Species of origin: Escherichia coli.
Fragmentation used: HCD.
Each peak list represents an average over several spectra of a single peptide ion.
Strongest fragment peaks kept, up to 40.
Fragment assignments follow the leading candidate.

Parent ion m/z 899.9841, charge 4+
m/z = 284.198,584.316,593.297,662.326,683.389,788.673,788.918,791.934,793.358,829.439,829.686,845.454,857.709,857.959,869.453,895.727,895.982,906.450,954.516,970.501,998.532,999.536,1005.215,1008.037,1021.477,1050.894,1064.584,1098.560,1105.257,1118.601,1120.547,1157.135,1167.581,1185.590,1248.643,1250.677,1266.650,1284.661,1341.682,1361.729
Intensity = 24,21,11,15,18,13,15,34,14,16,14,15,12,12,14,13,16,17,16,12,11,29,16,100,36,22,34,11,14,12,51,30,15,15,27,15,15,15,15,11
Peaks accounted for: b3 = 284.198, b5 = 584.316, b11(2+) = 593.297, y6 = 662.326, b6 = 683.389, y14(2+) = 788.918, b15(2+) = 791.934, y15(2+) = 845.454, b8 = 869.453, prec-17(4+) = 895.727, prec-17(4+) 13C = 895.982, y8 = 906.450, b18(2+) = 954.516, b9 = 970.501, y28(3+) = 1005.215, y18(2+) = 1008.037, y9 = 1021.477, y29(3+) = 1050.894, y19(2+) = 1064.584, b10 = 1098.560, b31(3+) = 1105.257, b21(2+) = 1118.601, y10 = 1120.547, y21(2+) = 1157.135, b11-18 = 1167.581, b11 = 1185.590, y11 = 1248.643, b12-18 = 1266.650, b12 = 1284.661, b13 = 1341.682, y12 = 1361.729
Interpretation: GIIYHVDATQSVGKLPIDLSQLKVDLMSFSGHK, probability 99%
PTMs: none
Elemental formula: C162H262N42O48S
Monoisotopic mass: 3595.9072 Da
Share of listed intensity explained: 83%
Backbone bonds with an ion: 21 of 32
From protein: Cysteine desulfurase IscS (iscS, P0A6B7)
Order not fixed by the main ion series: G1-I3, D7-A8, P16-D18, S20-Q21, L26-M27, S28-G31, H32-K33